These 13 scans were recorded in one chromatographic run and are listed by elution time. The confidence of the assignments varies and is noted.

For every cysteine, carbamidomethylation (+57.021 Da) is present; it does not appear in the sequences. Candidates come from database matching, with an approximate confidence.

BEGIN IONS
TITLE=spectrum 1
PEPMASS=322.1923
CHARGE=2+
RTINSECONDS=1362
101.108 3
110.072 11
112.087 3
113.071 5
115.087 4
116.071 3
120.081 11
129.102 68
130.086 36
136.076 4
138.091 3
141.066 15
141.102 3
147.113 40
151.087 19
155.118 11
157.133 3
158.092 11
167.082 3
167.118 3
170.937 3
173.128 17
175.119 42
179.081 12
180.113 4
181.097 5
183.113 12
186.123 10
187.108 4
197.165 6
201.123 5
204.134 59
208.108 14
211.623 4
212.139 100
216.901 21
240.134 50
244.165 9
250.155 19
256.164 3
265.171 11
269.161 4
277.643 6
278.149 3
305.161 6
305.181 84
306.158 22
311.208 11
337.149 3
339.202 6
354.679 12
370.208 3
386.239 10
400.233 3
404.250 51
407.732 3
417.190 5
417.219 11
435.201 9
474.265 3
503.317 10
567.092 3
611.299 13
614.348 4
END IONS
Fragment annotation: none made
Candidate: no confident match

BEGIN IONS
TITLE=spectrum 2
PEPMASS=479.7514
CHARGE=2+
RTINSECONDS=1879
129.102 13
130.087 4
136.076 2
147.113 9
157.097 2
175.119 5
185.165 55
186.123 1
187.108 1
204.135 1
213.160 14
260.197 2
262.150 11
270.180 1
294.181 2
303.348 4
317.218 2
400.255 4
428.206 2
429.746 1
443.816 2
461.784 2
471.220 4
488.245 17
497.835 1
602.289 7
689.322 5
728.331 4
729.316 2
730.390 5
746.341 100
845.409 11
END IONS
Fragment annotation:
| m/z | ion |
|---|---|
| 129.102 | internal VG-28 |
| 157.097 | internal VG |
| 175.119 | y1 |
| 185.165 | a2 |
| 213.160 | b2 |
| 262.150 | y2 |
| 270.180 | b3 |
| 471.220 | y4-17 |
| 488.245 | y4 |
| 602.289 | y5 |
| 689.322 | y6 |
| 728.331 | y7-18 |
| 729.316 | y7-17 |
| 746.341 | y7 |
| 845.409 | y8 |
Candidate: LVGSNPESR (0.99)
Formula: C39H67N13O15 | Precursor mass error: +0.3 ppm | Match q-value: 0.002 | Residues whose order the peaks leave open: P6-E7

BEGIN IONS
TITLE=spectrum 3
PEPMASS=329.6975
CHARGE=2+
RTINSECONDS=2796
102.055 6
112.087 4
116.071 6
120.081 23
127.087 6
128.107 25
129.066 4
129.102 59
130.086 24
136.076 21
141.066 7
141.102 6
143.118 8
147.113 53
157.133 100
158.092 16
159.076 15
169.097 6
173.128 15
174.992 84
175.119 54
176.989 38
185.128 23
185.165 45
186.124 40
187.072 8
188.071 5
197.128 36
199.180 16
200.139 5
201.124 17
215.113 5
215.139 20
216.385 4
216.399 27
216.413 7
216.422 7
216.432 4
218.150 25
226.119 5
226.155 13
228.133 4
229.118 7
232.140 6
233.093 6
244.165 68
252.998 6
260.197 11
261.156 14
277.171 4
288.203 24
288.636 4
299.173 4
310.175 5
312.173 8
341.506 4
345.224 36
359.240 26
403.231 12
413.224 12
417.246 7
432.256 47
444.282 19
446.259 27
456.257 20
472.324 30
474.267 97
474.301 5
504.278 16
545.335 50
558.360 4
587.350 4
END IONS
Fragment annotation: none made
Candidate: unassigned

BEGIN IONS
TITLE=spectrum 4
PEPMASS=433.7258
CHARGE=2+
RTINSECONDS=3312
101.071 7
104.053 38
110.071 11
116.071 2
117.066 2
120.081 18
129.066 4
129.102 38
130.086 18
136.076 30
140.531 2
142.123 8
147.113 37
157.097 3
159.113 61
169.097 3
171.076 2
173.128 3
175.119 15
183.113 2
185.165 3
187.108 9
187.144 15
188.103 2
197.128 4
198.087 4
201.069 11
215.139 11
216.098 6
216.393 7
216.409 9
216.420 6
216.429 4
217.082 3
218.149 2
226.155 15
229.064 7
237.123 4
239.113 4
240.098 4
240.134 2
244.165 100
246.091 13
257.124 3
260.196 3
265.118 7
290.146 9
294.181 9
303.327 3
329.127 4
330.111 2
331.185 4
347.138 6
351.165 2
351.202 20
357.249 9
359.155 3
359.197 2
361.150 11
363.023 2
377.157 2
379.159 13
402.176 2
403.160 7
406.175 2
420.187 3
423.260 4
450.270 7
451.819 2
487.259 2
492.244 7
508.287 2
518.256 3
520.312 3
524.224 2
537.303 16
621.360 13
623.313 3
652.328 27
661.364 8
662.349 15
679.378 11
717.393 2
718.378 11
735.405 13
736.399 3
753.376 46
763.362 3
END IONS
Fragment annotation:
| m/z | ion |
|---|---|
| 104.053 | imm. M |
| 129.102 | y1-18 |
| 130.086 | y1-17 |
| 136.076 | imm. Y |
| 147.113 | y1 |
| 226.155 | y2-18 |
| 229.064 | b2-17 |
| 244.165 | y2 |
| 246.091 | b2 |
| 329.127 | b3-18 |
| 330.111 | b3-17 |
| 347.138 | b3 |
| 357.249 | y3 |
| 359.197 | y6-18(2+) |
| 361.150 | internal NTY-18 |
| 379.159 | internal NTY |
| 492.244 | internal NTYI |
| 520.312 | y4 |
| 621.360 | y5 |
| 717.393 | y6-18 |
| 718.378 | y6-17 |
| 735.405 | y6 |
Candidate: MNTYIPK (0.98)
Formula: C39H63N9O11S | Precursor mass error: +0.3 ppm | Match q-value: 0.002 | Residues whose order the peaks leave open: none

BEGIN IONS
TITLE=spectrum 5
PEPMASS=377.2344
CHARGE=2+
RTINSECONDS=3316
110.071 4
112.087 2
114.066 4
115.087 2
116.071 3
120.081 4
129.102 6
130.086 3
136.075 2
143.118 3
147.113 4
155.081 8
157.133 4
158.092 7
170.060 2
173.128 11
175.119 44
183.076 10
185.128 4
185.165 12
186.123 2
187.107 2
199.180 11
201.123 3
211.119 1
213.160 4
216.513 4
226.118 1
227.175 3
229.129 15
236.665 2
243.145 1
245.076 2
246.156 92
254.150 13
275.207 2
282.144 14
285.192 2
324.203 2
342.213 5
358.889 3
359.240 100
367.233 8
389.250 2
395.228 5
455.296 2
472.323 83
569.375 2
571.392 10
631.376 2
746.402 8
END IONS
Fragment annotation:
| m/z | ion |
|---|---|
| 112.087 | imm. R-17 |
| 155.081 | a2 |
| 157.133 | internal LA-28 |
| 158.092 | y1-17 |
| 175.119 | y1 |
| 183.076 | b2 |
| 185.128 | internal LA |
| 185.165 | internal VL-28 |
| 199.180 | internal LL-28 |
| 213.160 | internal VL |
| 227.175 | internal LL |
| 229.129 | y2-17 |
| 236.665 | y4(2+) |
| 246.156 | y2 |
| 254.150 | a3 |
| 282.144 | b3 |
| 342.213 | y3-17 |
| 359.240 | y3 |
| 367.233 | a4 |
| 395.228 | b4 |
| 455.296 | y4-17 |
| 472.323 | y4 |
| 571.392 | y5 |
Candidate: (-17.03)-QAVLLAR (0.45) / (-17.03)-QAVLIAR (0.45)
Mass alone cannot separate the I and L versions.

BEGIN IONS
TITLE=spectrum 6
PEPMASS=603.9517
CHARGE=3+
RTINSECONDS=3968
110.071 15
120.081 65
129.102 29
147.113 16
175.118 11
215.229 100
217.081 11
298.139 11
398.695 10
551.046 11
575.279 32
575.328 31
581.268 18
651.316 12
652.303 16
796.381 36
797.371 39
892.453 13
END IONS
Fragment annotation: none made
Candidate: unknown

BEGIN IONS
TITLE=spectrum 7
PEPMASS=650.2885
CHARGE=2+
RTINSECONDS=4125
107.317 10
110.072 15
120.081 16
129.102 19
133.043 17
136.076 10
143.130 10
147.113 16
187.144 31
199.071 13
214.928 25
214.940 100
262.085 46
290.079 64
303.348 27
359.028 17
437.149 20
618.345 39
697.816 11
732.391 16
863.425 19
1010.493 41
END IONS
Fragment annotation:
| m/z | ion |
|---|---|
| 120.081 | imm. F |
| 129.102 | y1-18 |
| 133.043 | a1 |
| 147.113 | y1 |
| 262.085 | a2 |
| 290.079 | b2 |
| 437.149 | b3 |
| 618.345 | y6 |
| 732.391 | y7 |
| 863.425 | y8 |
| 1010.493 | y9 |
Candidate: CEFMNPTSSVK (0.95)
Formula: C54H86N14O19S2 | Precursor mass error: -0.8 ppm | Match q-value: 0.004 | Residues whose order the peaks leave open: C1-E2, P6-V10

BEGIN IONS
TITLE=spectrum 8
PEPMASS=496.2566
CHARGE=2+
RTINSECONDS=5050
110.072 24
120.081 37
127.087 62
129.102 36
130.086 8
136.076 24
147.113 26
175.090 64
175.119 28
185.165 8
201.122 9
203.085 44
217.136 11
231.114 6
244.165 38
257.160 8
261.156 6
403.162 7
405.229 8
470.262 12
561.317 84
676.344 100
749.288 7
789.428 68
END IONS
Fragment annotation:
| m/z | ion |
|---|---|
| 175.090 | a2 |
| 175.119 | y1 |
| 203.085 | b2 |
| 231.114 | internal VM |
| 257.160 | y2-17 |
| 403.162 | internal DGVM |
| 405.229 | y3 |
| 561.317 | y5 |
| 676.344 | y6 |
| 789.428 | y7 |
Candidate: AMIDGVMVR (0.90)
Formula: C41H74N12O12S2 | Precursor mass error: -0.4 ppm | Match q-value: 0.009 | Residues whose order the peaks leave open: A1-M2, G5-V6, M7-V8

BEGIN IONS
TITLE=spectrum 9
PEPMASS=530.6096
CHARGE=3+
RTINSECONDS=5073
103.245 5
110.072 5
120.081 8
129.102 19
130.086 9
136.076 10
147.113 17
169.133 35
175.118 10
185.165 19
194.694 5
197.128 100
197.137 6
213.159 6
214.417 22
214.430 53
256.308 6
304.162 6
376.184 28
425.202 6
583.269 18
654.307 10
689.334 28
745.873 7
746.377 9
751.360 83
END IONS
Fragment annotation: none made
Candidate: unassigned

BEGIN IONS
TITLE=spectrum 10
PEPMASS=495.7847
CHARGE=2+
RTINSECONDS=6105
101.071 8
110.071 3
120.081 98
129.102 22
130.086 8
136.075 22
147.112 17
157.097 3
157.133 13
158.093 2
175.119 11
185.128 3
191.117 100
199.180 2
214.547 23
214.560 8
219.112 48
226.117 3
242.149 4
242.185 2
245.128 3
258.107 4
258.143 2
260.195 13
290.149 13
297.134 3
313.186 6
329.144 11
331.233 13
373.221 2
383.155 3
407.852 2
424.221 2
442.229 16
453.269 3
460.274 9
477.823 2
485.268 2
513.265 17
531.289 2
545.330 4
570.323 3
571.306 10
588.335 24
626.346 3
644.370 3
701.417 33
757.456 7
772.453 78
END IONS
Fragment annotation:
| m/z | ion |
|---|---|
| 101.071 | imm. Q |
| 120.081 | imm. F |
| 129.102 | y1-18 |
| 130.086 | y1-17 |
| 147.112 | y1 |
| 157.133 | internal AI-28 |
| 185.128 | internal AI |
| 191.117 | a2 |
| 219.112 | b2 |
| 242.149 | internal IQ |
| 242.185 | y2-18 |
| 258.107 | internal QE |
| 260.195 | y2 |
| 290.149 | b3 |
| 313.186 | internal AIQ |
| 329.144 | internal QEA |
| 331.233 | y3 |
| 442.229 | internal AIQE |
| 460.274 | y4 |
| 531.289 | b5 |
| 570.323 | y5-18 |
| 571.306 | y5-17 |
| 588.335 | y5 |
| 701.417 | y6 |
| 772.453 | y7 |
Candidate: AFAIQEALK (0.75) / AFAIQEAIK (0.25)
Mass alone cannot separate the I and L versions.

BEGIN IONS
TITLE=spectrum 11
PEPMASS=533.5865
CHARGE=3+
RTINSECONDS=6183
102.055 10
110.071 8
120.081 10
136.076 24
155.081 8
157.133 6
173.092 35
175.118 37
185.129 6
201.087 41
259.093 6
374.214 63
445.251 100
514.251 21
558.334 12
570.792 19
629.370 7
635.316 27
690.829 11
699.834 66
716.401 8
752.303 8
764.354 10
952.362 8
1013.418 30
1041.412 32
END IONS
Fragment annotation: none made
Candidate: unknown

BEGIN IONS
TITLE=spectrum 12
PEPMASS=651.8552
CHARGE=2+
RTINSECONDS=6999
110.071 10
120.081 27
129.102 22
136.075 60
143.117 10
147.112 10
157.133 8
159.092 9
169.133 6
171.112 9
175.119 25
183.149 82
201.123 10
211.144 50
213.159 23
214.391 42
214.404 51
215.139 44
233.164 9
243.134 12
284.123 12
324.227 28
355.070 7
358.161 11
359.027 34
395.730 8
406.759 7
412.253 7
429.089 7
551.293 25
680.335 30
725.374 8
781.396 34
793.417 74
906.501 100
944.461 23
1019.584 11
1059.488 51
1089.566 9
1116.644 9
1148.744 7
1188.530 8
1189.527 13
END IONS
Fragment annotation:
| m/z | ion |
|---|---|
| 136.075 | imm. Y |
| 175.119 | y1 |
| 284.123 | b3 |
| 324.227 | internal PII |
| 551.293 | y4 |
| 680.335 | y5 |
| 793.417 | y6 |
| 906.501 | y7 |
| 1019.584 | y8 |
| 1116.644 | y9 |
Candidate: GEPIILEYNVR (0.98)
Formula: C59H95N15O18 | Precursor mass error: -1.6 ppm | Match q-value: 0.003 | Residues whose order the peaks leave open: G1-E2, Y8-V10

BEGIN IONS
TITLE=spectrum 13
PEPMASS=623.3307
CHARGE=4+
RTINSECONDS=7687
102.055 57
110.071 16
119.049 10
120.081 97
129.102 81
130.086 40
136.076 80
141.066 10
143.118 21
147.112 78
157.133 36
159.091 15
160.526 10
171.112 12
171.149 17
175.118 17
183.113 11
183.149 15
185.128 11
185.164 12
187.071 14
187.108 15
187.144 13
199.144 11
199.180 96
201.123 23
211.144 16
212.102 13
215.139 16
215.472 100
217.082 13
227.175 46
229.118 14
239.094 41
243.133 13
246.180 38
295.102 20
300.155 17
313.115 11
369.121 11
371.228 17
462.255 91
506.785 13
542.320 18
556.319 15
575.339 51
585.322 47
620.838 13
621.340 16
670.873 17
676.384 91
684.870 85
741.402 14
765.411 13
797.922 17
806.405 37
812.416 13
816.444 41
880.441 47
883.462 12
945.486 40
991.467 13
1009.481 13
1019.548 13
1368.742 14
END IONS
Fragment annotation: none made
Candidate: not identified

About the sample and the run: Protease for the digest: trypsin.